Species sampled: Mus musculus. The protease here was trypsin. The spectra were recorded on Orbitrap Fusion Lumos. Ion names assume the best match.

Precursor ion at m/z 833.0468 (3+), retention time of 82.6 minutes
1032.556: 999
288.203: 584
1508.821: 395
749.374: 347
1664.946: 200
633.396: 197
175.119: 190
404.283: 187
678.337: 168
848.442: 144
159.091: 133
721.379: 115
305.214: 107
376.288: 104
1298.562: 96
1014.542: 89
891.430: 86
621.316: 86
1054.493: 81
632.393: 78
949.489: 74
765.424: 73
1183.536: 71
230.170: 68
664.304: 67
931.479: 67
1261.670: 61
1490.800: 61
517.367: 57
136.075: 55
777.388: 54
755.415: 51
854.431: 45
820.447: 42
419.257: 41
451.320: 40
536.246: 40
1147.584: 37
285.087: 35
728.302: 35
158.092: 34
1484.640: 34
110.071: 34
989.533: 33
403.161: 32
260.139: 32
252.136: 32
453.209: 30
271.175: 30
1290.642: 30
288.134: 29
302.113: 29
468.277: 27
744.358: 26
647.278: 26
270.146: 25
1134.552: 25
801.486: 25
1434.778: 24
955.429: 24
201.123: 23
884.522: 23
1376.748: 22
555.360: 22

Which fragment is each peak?
175.119 (y1+); 453.209 (y3+); 728.302 (y5+); 955.429 (y7+); 419.257 (b1+); 621.316 (b3+); 678.337 (b4+); 749.374 (b5+); 848.442 (b6+); 949.489 (b7+); 158.092 (y1-NH3+); 536.246 (y4-CH4SO+); 664.304 (y5-CH4SO+); 777.388 (y6-CH4SO+); 891.430 (y7-CH4SO+); 1054.493 (y8-CH4SO+); 1183.536 (y9-CH4SO+); 1298.562 (y10-CH4SO+); 1484.640 (y11-CH4SO+); 931.479 (b7-H2O+); 721.379 (a5+); 820.447 (a6+); 403.161 (internal TWD); 136.075 (imm(Y)); 159.091 (imm(W)); 305.214 (cleaved tag)

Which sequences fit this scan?
[+304.2071]-NSDGAVTWDEYNIQM[+15.9949]YDR, 0.99

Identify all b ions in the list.
b1, b3, b4, b5, b6 and b7.